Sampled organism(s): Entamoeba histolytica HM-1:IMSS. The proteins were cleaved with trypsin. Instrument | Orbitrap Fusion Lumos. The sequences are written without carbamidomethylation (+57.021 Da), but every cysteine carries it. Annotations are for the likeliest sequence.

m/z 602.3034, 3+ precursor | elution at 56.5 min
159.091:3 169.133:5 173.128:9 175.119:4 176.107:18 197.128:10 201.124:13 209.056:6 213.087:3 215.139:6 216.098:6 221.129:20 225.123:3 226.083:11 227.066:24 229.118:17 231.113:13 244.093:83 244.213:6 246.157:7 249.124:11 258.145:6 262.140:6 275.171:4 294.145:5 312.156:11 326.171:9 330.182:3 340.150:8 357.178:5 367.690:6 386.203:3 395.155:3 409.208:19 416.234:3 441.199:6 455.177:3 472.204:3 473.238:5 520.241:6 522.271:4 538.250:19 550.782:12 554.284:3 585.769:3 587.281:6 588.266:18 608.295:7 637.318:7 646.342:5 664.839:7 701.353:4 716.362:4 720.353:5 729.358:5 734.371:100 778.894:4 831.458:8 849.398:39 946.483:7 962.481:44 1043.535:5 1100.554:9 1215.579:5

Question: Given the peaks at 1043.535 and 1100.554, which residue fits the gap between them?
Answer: The residue mass of glycine (G) is 57.021, which matches the gap of 57.019.

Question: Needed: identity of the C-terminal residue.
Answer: Residue: lysine (K).

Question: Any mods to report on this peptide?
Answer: The answer is yes: deamidation on N9.

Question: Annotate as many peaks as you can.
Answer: 221.129 a2, 231.113 b2-H2O, 550.782 y10++, 249.124 b2, 1100.554 y10, 831.458 y7, 946.483 y8, 664.839 y12++, 608.295 y11++, 258.145 y2-NH3, 1043.535 y9, 720.353 y13-H2O++, 646.342 y5, 729.358 y13++, 1215.579 y11, 778.894 y14++, 522.271 y9++, 701.353 b13++, 275.171 y2, 330.182 b3-H2O, 416.234 y7++, 386.203 y3-H2O

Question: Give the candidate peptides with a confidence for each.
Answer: FTVELDGPN(deam)GKLEEQK
Estimated confidence: 0.99

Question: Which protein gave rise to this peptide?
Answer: Filamin 2, putative (EHI_104630, C4LZ72), residues 797 to 812.

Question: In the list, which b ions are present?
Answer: b2 and b13.